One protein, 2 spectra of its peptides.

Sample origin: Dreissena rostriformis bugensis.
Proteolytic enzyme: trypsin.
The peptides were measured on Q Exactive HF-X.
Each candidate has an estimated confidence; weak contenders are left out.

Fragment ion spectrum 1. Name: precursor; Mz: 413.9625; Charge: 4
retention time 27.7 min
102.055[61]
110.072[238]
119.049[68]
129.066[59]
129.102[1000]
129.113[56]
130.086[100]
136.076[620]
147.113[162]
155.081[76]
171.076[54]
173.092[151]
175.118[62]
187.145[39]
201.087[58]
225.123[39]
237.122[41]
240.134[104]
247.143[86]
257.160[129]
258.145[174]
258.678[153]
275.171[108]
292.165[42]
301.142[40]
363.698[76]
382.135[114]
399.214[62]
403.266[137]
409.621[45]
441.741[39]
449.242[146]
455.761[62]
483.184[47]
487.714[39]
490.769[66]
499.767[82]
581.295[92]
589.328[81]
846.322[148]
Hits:
  YKAEYTHEDLKQK (very high)
Ion assignments: 102.055 immonium E, 110.072 immonium H, 129.102 y1-H2O, 130.086 y1-NH3, 136.076 immonium Y, 147.113 y1, 173.092 internal AE-CO, 201.087 internal AE, 257.160 y2-H2O, 258.145 y2-NH3, 258.678 y4 2+, 275.171 y2, 292.165 b2, 382.135 internal HED, 403.266 y3, 449.242 y7 2+, 483.184 internal THED, 499.767 y8 2+, 581.295 y9 2+

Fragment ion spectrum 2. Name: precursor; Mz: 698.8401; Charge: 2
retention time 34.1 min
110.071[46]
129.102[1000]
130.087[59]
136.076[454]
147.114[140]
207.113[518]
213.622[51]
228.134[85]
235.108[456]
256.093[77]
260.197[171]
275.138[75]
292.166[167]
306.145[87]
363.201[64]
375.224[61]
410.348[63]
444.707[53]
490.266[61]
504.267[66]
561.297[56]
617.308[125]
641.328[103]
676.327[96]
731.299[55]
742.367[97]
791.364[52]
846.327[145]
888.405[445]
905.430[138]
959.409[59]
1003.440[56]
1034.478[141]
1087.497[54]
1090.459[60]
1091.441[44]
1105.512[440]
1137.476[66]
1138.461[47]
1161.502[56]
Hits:
  YKAEYTHEDLK (very high)
Ion assignments: 110.071 immonium H, 129.102 y1-H2O, 130.087 y1-NH3, 136.076 immonium Y, 147.114 y1, 260.197 y2, 275.138 b2-NH3, 292.166 b2, 363.201 b3, 375.224 y3, 444.707 y7-NH3 2+, 504.267 y4, 617.308 y10 2+, 641.328 y5, 742.367 y6, 888.405 y7-NH3, 905.430 y7, 1034.478 y8, 1087.497 y9-H2O, 1105.512 y9, 1137.476 b9

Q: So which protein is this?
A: 14-3-3 domain-containing protein (DPMN_189858, A0A9D4IB75, Dreissena polymorpha).

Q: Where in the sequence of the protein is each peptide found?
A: YKAEYTHEDLK (135-145), YKAEYTHEDLKQK (135-147).

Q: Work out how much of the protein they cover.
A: 13 of 248 residues (5%).